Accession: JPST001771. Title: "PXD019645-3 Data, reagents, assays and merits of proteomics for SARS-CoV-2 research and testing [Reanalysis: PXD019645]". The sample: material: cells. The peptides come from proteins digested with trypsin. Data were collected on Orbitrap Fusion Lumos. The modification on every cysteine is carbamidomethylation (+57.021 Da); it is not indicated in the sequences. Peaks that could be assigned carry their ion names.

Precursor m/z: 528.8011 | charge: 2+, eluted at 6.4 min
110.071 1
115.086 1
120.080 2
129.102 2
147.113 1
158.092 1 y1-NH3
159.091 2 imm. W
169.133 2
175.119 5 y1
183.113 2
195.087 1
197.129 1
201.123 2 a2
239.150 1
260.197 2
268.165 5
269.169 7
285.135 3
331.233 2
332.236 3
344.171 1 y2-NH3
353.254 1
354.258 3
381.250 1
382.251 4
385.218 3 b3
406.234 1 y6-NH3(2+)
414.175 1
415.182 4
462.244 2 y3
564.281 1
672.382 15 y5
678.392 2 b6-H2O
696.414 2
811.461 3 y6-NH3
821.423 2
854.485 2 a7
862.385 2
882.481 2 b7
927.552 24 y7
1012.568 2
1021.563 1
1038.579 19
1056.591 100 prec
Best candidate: EVRPITWR (prob. 99%)
Precursor mass error: +0.0 ppm; Share of listed intensity explained: 67%; Neutral mass: 1055.588 Da; Residues whose order the peaks leave open: V2-R3, P4-I5, T6-W7